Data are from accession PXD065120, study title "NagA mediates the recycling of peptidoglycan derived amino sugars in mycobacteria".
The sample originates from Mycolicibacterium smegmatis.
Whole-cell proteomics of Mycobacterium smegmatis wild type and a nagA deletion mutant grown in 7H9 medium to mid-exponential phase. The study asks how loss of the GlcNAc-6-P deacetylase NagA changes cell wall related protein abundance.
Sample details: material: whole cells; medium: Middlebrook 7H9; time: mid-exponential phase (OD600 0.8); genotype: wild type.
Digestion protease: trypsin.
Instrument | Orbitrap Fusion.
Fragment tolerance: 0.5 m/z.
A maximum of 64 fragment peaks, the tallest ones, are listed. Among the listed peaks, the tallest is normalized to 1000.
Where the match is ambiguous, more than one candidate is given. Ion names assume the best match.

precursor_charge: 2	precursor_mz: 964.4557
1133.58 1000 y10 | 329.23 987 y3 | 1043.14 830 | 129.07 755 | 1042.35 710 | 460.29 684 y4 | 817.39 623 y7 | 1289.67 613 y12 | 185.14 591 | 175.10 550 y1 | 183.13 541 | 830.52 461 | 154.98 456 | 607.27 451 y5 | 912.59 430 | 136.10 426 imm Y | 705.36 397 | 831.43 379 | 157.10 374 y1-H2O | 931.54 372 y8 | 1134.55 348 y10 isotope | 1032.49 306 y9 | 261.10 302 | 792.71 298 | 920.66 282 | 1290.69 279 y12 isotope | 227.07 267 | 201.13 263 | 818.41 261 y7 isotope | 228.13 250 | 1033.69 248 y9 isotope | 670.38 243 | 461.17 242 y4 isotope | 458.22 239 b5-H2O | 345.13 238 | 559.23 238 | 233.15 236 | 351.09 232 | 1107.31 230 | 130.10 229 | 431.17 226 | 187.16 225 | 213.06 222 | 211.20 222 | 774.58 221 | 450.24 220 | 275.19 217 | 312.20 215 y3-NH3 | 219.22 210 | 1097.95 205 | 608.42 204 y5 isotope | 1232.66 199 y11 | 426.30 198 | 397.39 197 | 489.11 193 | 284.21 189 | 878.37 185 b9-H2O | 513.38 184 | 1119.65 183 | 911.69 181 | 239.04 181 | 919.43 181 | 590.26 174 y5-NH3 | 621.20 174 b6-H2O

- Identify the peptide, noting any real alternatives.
  1) GGMETYGVTTNPIFMPGR (confidence 99%)

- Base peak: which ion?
  That peak, m/z 1133.58, is y10: the last 10 residues (TTNPIFMPGR), charge 1+.

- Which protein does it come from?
  Formamidase (MSMEI_5190, I7GF71), residues 289 to 306.

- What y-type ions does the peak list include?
  y1, y3, y4, y5, y7, y8, y9, y10, y11 and y12.

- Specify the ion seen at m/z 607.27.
  You are looking at y5 at m/z 607.27, which corresponds to the last 5 residues (FMPGR), charge 1+.